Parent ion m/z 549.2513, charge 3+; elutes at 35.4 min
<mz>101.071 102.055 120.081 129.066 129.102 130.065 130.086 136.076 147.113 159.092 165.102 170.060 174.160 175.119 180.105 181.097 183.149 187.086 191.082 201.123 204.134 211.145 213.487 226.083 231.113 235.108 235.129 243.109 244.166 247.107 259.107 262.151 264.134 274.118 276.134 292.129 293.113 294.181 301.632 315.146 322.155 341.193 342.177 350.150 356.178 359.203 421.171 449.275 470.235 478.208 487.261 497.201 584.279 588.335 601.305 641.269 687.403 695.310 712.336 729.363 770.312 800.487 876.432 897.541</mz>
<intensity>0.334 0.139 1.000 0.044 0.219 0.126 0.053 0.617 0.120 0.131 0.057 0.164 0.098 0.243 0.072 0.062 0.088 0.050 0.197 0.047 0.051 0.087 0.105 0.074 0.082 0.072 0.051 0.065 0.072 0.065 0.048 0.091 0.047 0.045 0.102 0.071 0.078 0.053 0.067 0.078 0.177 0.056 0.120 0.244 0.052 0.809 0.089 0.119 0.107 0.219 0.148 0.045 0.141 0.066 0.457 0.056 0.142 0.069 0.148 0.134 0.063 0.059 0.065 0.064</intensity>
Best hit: YWQYEFQNQPSR (prob. 99%)
Modified residues: none
Calculated monoisotopic mass: 1644.7321 Da
Precursor mass error: -0.0 ppm
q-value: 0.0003
Residues whose order the peaks leave open: Y1-W2
Fragment ions: 101.071 [immonium Q] | 102.055 [immonium E] | 120.081 [immonium F] | 136.076 [immonium Y] | 159.092 [immonium W] | 175.119 [y1] | 180.105 [y3 2+] | 235.129 [y4-H2O 2+] | 243.109 [int QN] | 262.151 [y2] | 264.134 [int QY-CO] | 276.134 [int FQ] | 292.129 [int QY] | 293.113 [int YE] | 315.146 [int WQ] | 322.155 [a2] | 341.193 [y3-H2O] | 342.177 [y3-NH3] | 350.150 [b2] | 356.178 [y6-H2O 2+] | 359.203 [y3] | 421.171 [int QYE] | 470.235 [y4-NH3] | 478.208 [b3] | 487.261 [y4] | 584.279 [y5-NH3] | 601.305 [y5] | 641.269 [b4] | 712.336 [y6-NH3] | 729.363 [y6] | 770.312 [b5] | 876.432 [y7]
Further peaks fit a co-eluting peptide: ISPLVAELQK (2+), giving 147.113 [y1] | 201.123 [b2] | 588.335 [y5] | 687.403 [y6] | 800.487 [y7] | 897.541 [y8]

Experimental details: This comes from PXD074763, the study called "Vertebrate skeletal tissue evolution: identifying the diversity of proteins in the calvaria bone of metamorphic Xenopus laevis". The sample was sourced from Xenopus laevis. Sample details: material: calvaria bone (frontoparietal); time: stage NF60 (metamorphic tadpole). The digesting enzyme was trypsin. How were the spectra acquired? On Q Exactive HF-X, using HCD.